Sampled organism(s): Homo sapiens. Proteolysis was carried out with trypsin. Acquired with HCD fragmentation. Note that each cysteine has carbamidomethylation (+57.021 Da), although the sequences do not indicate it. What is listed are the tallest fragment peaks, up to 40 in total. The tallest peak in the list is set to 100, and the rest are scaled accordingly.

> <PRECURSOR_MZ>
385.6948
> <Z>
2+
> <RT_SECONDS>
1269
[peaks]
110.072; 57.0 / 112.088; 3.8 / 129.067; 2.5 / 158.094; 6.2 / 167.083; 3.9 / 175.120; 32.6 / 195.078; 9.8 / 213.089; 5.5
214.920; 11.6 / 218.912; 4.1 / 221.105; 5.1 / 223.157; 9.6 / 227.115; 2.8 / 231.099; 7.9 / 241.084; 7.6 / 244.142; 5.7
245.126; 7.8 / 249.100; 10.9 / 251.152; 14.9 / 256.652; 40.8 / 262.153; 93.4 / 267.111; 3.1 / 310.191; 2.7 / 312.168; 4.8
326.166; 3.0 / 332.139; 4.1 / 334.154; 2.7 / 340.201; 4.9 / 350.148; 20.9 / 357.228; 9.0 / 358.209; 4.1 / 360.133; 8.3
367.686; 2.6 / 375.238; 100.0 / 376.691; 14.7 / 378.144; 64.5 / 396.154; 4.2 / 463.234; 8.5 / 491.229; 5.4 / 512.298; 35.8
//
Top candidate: EEHLSR (confidence 0.95)
Modified residues: none
Formula: C31H51N11O12
Calculated monoisotopic mass: 769.3719 Da
Explained intensity: 84%
Protein match: Arf-GAP with SH3 domain, ANK repeat and PH domain-containing protein 3 (ASAP3, Q8TDY4)
Residues: 278-283
Protein's organism: Homo sapiens
Neutral mass: 769.375 Da
Ion assignments: y3 (375.24), y2 (262.15), b3-H2O (378.14), immonium H (110.07), y4 2+ (256.65), y4 (512.30), y1 (175.12), internal-HL (251.15), p-H2O 2+ (376.69), internal-EH-H2O (249.10), internal-HL-CO (223.16), y3-H2O (357.23), a2 (231.10), y2-NH3 (245.13), b2-H2O (241.08), y1-NH3 (158.09), y2-H2O (244.14), b4-H2O (491.23), y5-H2O 2+ (312.17), b3 (396.15), y3-NH3 (358.21), immonium R-NH3 (112.09), internal-EH (267.11)